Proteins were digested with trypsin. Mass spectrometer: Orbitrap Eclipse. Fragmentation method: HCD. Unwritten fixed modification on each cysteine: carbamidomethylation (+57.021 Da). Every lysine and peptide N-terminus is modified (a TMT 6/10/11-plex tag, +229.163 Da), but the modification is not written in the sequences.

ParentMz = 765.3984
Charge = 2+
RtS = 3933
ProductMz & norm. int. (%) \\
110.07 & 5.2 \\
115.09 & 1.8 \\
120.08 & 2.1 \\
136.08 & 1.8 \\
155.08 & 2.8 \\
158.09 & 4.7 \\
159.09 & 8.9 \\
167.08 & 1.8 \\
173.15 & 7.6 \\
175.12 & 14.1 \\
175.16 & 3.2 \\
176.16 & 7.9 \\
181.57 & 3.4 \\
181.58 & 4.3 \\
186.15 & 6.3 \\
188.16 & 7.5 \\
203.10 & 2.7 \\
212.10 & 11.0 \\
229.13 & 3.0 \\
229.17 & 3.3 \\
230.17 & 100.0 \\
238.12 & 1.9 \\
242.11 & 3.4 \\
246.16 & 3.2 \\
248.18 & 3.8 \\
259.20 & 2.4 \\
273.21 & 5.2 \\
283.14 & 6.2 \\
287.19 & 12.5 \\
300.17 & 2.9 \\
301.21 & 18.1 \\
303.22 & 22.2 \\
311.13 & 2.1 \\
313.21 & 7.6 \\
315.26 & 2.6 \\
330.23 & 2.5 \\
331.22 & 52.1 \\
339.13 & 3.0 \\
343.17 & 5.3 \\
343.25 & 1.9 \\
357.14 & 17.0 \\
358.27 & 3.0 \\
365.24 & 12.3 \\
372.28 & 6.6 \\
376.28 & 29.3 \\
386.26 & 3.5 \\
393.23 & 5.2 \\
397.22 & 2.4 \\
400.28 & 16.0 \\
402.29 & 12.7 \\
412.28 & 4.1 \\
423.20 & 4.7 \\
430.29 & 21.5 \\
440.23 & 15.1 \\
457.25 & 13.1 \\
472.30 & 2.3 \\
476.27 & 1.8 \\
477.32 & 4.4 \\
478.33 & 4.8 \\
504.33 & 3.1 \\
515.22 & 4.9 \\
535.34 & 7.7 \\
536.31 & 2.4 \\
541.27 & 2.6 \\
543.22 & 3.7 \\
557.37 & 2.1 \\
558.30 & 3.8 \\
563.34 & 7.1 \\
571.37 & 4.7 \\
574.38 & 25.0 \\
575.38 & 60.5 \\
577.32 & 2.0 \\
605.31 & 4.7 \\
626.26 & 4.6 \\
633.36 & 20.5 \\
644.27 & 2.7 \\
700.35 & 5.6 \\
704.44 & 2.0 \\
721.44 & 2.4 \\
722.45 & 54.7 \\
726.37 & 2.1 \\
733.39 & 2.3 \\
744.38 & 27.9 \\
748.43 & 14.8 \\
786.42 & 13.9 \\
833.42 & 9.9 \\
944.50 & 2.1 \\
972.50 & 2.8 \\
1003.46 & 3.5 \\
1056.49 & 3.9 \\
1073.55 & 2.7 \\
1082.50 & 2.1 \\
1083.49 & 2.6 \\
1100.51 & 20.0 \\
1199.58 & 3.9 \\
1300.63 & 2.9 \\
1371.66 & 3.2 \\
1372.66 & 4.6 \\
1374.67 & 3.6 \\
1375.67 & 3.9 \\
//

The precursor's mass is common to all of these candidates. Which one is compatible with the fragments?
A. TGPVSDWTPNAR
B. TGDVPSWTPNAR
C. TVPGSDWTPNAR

(C)
Ion matches (b and y): 10 for A, 10 for B and 13 for C.

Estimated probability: 0.99
Ion assignments: {"175.12": "y1", "246.16": "y2", "457.25": "y4", "558.30": "y5", "744.38": "y6", "1003.46": "y9", "1100.51": "y10", "1199.58": "y11", "331.22": "b1", "430.29": "b2", "786.42": "b6", "972.50": "b7", "1073.55": "b8", "158.09": "y1-NH3", "229.13": "y2-NH3", "343.17": "y3-NH3", "440.23": "y4-NH3", "541.27": "y5-NH3", "726.37": "y6-H2O", "1082.50": "y10-H2O", "1083.49": "y10-NH3", "412.28": "b2-H2O", "303.22": "a1", "402.29": "a2", "944.50": "a7", "242.11": "int PGS", "283.14": "int PNA", "357.14": "int PGSD", "543.22": "int PGSDW", "644.27": "int PGSDWT", "159.09": "immonium W", "230.17": "whole tag"}